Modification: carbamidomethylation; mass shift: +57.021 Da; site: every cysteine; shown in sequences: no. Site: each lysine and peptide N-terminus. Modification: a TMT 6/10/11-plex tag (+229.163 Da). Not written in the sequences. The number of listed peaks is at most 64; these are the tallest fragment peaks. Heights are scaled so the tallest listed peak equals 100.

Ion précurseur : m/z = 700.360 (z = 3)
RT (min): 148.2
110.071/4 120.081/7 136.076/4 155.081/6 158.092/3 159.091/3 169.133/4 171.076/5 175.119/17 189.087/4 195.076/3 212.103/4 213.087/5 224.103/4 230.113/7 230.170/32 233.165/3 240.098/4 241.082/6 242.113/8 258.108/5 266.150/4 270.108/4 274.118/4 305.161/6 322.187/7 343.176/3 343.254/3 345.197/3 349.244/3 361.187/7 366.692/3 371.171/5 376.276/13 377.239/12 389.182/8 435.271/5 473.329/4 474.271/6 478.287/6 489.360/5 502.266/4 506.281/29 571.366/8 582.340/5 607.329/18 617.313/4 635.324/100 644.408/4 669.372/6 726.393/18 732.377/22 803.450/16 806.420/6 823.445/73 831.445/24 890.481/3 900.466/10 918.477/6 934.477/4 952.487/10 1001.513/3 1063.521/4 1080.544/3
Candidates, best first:
  FEEPVSTQEPGSFLFR - 99%
Mods: only the fixed ones | Molecular formula: C94[13C]4H144N21[15N]O29 | Calculated monoisotopic mass: 2098.0574 Da | Matched intensity: 83% | Cleavages seen: 15 of 15 | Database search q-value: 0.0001 | Neutral mass: 2098.058 Da | Residues the ladder does not order: none
Matched peaks:
175.119  y(1)
322.187  y(2)
435.271  y(3)
582.340  y(4)
669.372  y(5)
726.393  y(6)
823.445  y(7)
952.487  y(8)
1080.544  y(9)
377.239  b(1)
506.281  b(2)
635.324  b(3)
732.377  b(4)
831.445  b(5)
918.477  b(6)
158.092  y(1)-NH3
305.161  y(2)-NH3
806.420  y(7)-NH3
934.477  y(8)-H2O
1063.521  y(9)-NH3
617.313  b(3)-H2O
900.466  b(6)-H2O
1001.513  b(7)-H2O
349.244  a(1)
478.287  a(2)
607.329  a(3)
803.450  a(5)
890.481  a(6)
155.081  PG internal
171.076  ST-H2O internal
189.087  ST internal
212.103  TQ-H2O internal
224.103  PGS-H2O internal
230.113  TQ internal
240.098  QE-H2O internal
242.113  PGS internal
258.108  QE internal
389.182  PGSF internal
502.266  PGSFL internal
120.081  F immonium
230.170  cleaved tag

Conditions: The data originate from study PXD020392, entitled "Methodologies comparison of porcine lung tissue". The origin of the sample is Sus scrofa domesticus. Experimental condition: material: lung tissue; tmt mix: control and hydrogen sulfide inhalation lung samples; fraction: fraction 4. The proteins underwent trypsin digestion. Acquisition: HCD on Orbitrap Fusion Lumos.